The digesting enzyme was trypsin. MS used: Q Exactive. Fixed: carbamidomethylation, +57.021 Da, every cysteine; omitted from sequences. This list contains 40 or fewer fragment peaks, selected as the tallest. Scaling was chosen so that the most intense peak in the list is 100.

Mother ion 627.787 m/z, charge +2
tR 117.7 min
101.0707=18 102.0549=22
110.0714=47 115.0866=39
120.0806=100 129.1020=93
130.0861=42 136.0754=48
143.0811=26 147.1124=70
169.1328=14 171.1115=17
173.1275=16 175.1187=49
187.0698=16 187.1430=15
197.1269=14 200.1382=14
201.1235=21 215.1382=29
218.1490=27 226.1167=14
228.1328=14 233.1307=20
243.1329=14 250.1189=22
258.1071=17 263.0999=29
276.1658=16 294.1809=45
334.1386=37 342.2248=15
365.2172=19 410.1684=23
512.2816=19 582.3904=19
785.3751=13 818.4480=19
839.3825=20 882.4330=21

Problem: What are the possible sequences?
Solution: {"AADDPSM[Oxidation]YQLK": "99%"}

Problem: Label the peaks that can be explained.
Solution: y1-H2O 129.1020; y1 147.1124; imm(Y) 136.0754; y1-NH3 130.0861; a2 115.0866; b2 143.0811; y7 882.4330; imm(Q) 101.0707; b3 258.1071; y6 785.3751

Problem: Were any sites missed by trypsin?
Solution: None were missed.

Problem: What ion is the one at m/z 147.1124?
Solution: The peak at m/z 147.1124 is the ion y1, which here means the last residue (K), charge 1+.